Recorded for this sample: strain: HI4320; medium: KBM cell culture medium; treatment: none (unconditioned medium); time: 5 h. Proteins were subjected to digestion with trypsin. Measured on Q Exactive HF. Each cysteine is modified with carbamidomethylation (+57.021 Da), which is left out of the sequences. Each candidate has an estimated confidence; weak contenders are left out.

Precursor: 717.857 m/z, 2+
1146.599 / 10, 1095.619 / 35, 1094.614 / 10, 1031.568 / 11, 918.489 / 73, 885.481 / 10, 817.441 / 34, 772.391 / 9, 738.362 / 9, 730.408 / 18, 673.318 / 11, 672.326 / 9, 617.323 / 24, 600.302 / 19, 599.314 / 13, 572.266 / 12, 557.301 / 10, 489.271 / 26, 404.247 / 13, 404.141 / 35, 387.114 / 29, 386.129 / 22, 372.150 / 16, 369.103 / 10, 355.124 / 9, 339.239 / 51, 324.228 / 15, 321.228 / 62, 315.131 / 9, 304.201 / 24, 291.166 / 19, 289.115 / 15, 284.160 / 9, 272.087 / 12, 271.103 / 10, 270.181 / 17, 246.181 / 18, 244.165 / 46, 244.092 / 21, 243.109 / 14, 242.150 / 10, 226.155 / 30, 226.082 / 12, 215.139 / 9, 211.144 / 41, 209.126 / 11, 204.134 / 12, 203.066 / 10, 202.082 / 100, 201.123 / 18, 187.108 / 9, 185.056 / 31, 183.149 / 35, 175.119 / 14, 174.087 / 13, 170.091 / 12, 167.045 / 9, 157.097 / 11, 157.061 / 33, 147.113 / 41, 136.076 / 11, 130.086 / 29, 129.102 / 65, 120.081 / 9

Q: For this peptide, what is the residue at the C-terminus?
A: It is lysine (K).

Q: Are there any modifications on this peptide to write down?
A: Modifications to report: none.

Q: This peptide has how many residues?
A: 13 residues in total.

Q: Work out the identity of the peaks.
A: 147.113 y1; 246.181 y2; 489.271 y4; 617.323 y5; 730.408 y6; 817.441 y7; 918.489 y8; 1031.568 y9; 1146.599 y10; 202.082 b2; 289.115 b3; 404.141 b4; 129.102 y1-H2O; 130.086 y1-NH3; 599.314 y5-H2O; 600.302 y5-NH3; 185.056 b2-NH3; 271.103 b3-H2O; 272.087 b3-NH3; 386.129 b4-H2O; 387.114 b4-NH3; 174.087 a2; 201.123 int. SI; 203.066 int. SD; 215.139 int. IT; 226.082 int. NE-H2O; 242.150 int. IQ; 243.109 int. QN; 244.092 int. NE; 372.150 int. QNE

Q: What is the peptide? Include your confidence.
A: SNSDITSIQNEVK
Confidence: confident

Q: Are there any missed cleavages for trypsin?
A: No site was missed.

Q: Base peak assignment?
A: m/z 202.082 is b2: the first 2 residues (SN), charge 1+.

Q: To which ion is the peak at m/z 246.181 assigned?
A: The ion at m/z 246.181 is y2, corresponding to the last 2 residues (VK), charge 1+.